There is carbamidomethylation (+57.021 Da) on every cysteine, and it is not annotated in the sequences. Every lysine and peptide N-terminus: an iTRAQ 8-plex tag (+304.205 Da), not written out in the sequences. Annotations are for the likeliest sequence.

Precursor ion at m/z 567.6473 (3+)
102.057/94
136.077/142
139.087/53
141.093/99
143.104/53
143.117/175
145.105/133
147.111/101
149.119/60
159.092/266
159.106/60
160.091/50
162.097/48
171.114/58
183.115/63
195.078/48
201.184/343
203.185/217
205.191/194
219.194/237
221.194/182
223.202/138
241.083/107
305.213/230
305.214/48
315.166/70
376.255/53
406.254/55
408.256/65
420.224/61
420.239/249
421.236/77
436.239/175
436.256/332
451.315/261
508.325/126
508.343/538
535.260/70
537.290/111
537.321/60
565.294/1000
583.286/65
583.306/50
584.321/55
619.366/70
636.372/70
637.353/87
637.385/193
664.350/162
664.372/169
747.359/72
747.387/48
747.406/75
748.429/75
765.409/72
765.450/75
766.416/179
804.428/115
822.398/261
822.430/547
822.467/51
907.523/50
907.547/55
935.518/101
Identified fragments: {"y1": 451.315, "y2": 508.343, "y3": 637.385, "y4": 766.416, "b1": 436.256, "b2": 565.294, "b3": 664.372, "b4": 765.409, "b5": 822.430, "b6": 935.518, "y3-H2O": 619.366, "y4-H2O": 748.429, "b4-H2O": 747.406, "b5-H2O": 804.428, "a1": 408.256, "a2": 537.290, "a3": 636.372, "a6": 907.523, "int GL-CO": 143.117, "int GL": 171.114, "cleaved tag": 305.213}
Leading candidate: MEVTGLEEGK (prob. 99%)
PTMs: only the fixed ones
Formula: C59[13C]14H125N17[15N]2O24S
Intensity explained: 49%
Bond coverage: 9 of 9
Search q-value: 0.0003
Protein: Titin (TTN, A0ABI8A553)
Observed mass: 1699.920 Da

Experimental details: Sample organism: Felis catus. Sample details: time: 7 days post-infection. Peptides were generated by digestion with trypsin. The mass spectrometer was TripleTOF 5600.